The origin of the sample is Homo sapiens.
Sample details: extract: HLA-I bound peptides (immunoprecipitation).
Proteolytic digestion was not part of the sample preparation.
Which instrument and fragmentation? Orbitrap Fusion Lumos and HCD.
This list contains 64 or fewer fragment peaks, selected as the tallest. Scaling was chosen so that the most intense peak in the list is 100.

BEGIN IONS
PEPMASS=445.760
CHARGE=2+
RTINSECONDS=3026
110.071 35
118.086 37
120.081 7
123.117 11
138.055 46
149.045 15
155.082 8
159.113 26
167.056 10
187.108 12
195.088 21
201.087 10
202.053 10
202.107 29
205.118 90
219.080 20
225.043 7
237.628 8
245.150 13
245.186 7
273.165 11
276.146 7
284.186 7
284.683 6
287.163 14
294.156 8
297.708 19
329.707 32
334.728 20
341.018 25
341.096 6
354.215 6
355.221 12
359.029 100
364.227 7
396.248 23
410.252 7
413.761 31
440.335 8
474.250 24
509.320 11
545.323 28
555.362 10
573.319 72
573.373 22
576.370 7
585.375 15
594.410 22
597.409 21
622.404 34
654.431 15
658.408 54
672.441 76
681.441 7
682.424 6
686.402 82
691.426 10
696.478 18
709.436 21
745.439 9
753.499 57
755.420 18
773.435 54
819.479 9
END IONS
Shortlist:
* AM[+15.9949]VRVISV: 99%
Mods: oxidation on M2; Chemical formula: C38H71N11O11S; Monoisotopic mass: 889.5055 Da; Intensity explained: 52%; Bonds covered: 7 of 7; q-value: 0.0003; Protein match: Enhancer of mRNA-decapping protein 4 (EDC4, Q6P2E9); Residues: 157-164; Taxon: Homo sapiens; Order not shown by the fragments: none
Explained peaks: y1+ 118.086 | b2-CH4SO+ 155.082 | y2-H2O+ 187.108 | y2+ 205.118 | b2+ 219.080 | b4++ 237.628 | b5++ 287.163 | b4-CH4SO+ 410.252 | p-CH4SO++ 413.761 | b4+ 474.250 | b5-CH4SO+ 509.320 | a5+ 545.323 | y5-H2O+ 555.362 | b5+ 573.319 | y5+ 573.373 | b6-CH4SO+ 622.404 | y6-H2O+ 654.431 | a6+ 658.408 | y6+ 672.441 | b6+ 686.402 | b7-CH4SO+ 709.436 | a7+ 745.439 | b7-H2O+ 755.420 | b7+ 773.435 | y7+ 819.479